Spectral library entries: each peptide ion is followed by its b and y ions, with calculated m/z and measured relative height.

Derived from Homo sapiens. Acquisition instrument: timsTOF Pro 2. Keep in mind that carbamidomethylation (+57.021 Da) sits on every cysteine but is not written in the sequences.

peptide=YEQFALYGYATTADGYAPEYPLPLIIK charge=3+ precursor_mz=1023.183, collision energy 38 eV
373.281 264 y3
421.172 111 b3
568.240 330 b4
583.418 351 y5
591.860 714 y10++
627.379 999 y11++
639.277 351 b5
752.361 405 b6
793.555 537 y7
915.425 244 b7
931.501 305 y17++
956.618 260 y8
967.019 190 y18++
972.446 136 b8
1077.062 140 y20++
1085.661 136 y9
1135.510 190 b9
1158.594 281 y21++
1182.713 405 y10
1206.547 277 b10
1215.136 116 y22++
1253.750 128 y11
1307.594 41 b11
1408.642 41 b12
1416.814 45 y12
1473.835 157 y13
1479.679 107 b13
1588.862 41 y14

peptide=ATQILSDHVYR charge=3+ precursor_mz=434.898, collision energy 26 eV
287.658 233 y4++
338.182 282 y2
388.688 221 y6++
414.235 127 b4
437.251 197 y3
445.230 226 y7++
501.772 205 y8++
565.801 294 y9++
574.310 397 y4
616.325 136 y10++
689.337 207 y5
729.378 68 b7
776.369 999 y6
889.453 409 y7
1002.537 183 y8

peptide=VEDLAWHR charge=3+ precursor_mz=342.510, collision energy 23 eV
312.178 763 y2
498.257 707 y3
569.294 999 y4
682.378 584 y5
797.405 427 y6

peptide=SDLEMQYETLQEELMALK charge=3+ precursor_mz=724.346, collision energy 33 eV
316.150 823 b3
331.234 464 y3
445.193 368 b4
462.274 456 y4
481.255 431 y8++
537.797 839 y9++
575.359 496 y5
576.233 184 b5
652.842 559 y11++
704.292 392 b6
704.401 703 y6
734.374 256 y12++
833.444 999 y7
863.923 695 y14++
867.355 416 b7
961.502 655 y8
1074.586 352 y9
1097.446 88 b9
1175.634 527 y10
1304.677 208 y11